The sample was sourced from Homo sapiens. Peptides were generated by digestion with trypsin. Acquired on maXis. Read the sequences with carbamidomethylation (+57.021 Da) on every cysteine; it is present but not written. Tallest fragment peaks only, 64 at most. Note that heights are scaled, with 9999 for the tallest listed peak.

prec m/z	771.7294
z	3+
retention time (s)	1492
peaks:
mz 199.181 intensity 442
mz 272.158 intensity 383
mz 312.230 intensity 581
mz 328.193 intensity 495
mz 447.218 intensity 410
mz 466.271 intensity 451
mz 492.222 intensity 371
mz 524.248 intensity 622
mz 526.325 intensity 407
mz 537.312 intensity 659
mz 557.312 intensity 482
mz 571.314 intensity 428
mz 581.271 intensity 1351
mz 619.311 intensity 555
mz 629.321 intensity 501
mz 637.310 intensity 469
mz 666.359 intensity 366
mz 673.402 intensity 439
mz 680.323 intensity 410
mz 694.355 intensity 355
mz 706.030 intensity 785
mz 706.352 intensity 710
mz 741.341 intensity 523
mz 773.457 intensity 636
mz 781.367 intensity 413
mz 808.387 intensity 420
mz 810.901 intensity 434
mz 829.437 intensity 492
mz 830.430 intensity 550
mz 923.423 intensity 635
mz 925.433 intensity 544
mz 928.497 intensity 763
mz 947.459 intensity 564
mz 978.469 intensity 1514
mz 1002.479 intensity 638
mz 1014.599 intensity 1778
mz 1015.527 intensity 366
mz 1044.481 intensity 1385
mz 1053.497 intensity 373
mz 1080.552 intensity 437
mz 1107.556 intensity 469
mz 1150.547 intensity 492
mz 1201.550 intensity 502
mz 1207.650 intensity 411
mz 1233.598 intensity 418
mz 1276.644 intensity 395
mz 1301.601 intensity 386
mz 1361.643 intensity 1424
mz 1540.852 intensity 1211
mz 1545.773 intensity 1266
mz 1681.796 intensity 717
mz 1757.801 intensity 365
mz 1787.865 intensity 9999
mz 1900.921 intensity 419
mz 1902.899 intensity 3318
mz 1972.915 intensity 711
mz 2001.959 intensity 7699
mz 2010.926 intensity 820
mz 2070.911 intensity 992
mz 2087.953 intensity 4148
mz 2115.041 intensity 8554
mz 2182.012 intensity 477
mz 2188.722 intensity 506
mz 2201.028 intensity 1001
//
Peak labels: y3+ (466.27), y4+ (537.31), y5+ (666.36), y7+ (928.50), y8+ (1015.53), y15+ (1787.87), y16+ (1902.90), y17+ (2001.96), y18+ (2115.04), y19++ (1107.56), b3+ (312.23), b5+ (526.33)
Suggested sequence: VVIVDPETGKEMSVYEAYRK (99%)
Modified residues: none; Theoretical neutral mass: 2312.1722 Da; Mass error: -2.5 ppm; Bonds covered: 10 of 19; Source protein: Plectin (PLEC, Q15149); Protein positions: 4278-4297; Observed mass: 2312.166 Da; Residues the ladder does not order: P6-M12, V14-Y15, Y18-K20